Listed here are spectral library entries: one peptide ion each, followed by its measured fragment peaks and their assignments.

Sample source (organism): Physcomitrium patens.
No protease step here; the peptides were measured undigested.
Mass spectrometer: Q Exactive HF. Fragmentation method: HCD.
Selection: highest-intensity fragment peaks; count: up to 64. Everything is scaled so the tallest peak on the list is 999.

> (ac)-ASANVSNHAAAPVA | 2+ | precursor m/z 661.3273
129.102	46	?
138.055	27	?
159.076	26	internal SA
169.097	66	internal AP
169.134	284	internal PV-28
171.149	28	?
173.092	26	a2
178.199	85	?
183.077	39	b2-18
186.087	23	internal AN
189.123	91	y2
197.129	341	internal PV
201.087	65	b2
226.119	37	?
254.114	114	b3-18
268.166	65	y3-18
272.124	74	b3
273.120	61	internal SAN
286.177	608	y3
323.172	20	?
331.193	20	?
351.178	23	internal HAAA
357.214	122	y4
386.168	95	b4
410.180	23	internal SNHA
412.189	36	b8(2+)
447.708	26	b9(2+)
465.221	28	?
481.136	26	?
481.216	56	?
483.226	50	b10(2+)
485.236	83	b5
510.235	22	b11-17(2+)
510.745	20	?
552.254	144	?
651.321	44	?
694.327	25	?
728.374	32	?
752.431	44	?
765.366	82	?
795.377	20	a8
812.414	38	?
823.370	114	b8
836.402	25	?
837.420	77	y9
854.434	23	?
869.450	20	?
877.385	24	b9-17
889.454	20	?
889.955	24	?
894.407	198	b9
907.432	21	?
909.454	69	?
923.435	51	?
936.491	35	y10
937.465	23	?
948.420	59	b10-17
965.444	450	b10
1008.487	52	a11
1018.472	20	b11-18
1019.456	123	b11-17
1023.504	25	?
1036.481	999	b11
1050.532	51	y11
Est. probability: 0.99

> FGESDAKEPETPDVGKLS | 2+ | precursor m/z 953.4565
161.081	289	?
162.076	139	?
168.065	169	?
171.065	299	?
178.200	565	?
186.076	180	?
186.123	301	internal GK
189.076	174	?
203.092	116	?
204.086	499	?
219.050	122	?
234.108	112	?
328.186	151	?
404.251	217	y4
441.271	427	?
455.286	178	?
492.318	145	?
497.273	217	internal PDVGK
503.318	302	y5
536.199	256	b5
603.324	160	?
607.234	168	b6
641.297	124	?
688.374	151	?
715.399	439	y7
735.331	123	b7
741.483	139	?
755.078	221	?
824.411	142	?
838.540	132	?
844.905	116	?
846.361	267	b8-18
850.397	116	?
851.405	137	y16(2+)
863.898	169	?
864.375	999	b8
886.945	123	?
887.428	108	?
887.609	125	?
890.082	142	?
891.930	195	b17-18(2+)
900.936	729	b17(2+)
913.421	118	?
914.785	116	?
917.751	126	?
921.452	171	?
924.412	126	?
932.419	123	?
937.501	166	?
939.085	178	?
943.966	215	?
944.454	414	prec-18(2+)
949.495	258	?
949.608	136	?
990.380	140	?
1014.845	115	?
1018.344	111	?
1042.539	683	y10
1171.581	272	y11
1191.514	668	b11
1299.682	176	y12
1403.596	299	b13
1502.656	326	b14
1559.689	121	b15
Est. probability: 0.99

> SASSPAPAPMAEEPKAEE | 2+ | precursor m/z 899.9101
157.061	31	?
159.076	104	b2
161.081	29	?
169.097	104	internal PA
178.202	56	?
186.076	26	?
201.087	28	internal AE
204.087	67	?
226.155	52	internal PK
228.098	75	b3-18
246.109	59	b3
254.114	32	?
256.129	68	internal SPA
270.108	25	?
287.135	27	?
297.119	64	?
315.130	216	b4-18
325.151	41	?
327.166	43	?
333.141	66	b4
337.187	107	internal PAPA
343.161	68	internal ASSP
359.156	30	?
394.172	48	?
412.183	51	b5-18
424.220	27	?
426.236	28	internal EPKA
430.194	46	b5
465.210	118	?
473.236	25	a6
483.220	139	b6-18
501.231	129	b6
558.224	39	internal PMAEE
565.756	174	y10(2+)
573.289	348	y5
633.301	39	?
649.801	316	y12(2+)
660.320	26	?
669.321	112	b8
684.322	32	y6-18
685.321	47	y13(2+)
702.331	80	y6
726.314	88	?
733.846	430	y14(2+)
777.362	99	y15(2+)
777.864	106	y15(2+)+i
831.374	54	y7
854.408	29	?
881.902	26	?
890.912	26	prec-18(2+)
894.403	57	?
897.417	30	b10
902.411	98	y8
951.462	29	?
983.450	43	?
1022.498	43	?
1130.504	637	y10
1151.541	56	?
1201.542	75	y11
1226.538	56	b13
1298.595	999	y12
1319.629	29	?
1369.632	136	y13
1466.685	446	y14
Est. probability: 0.99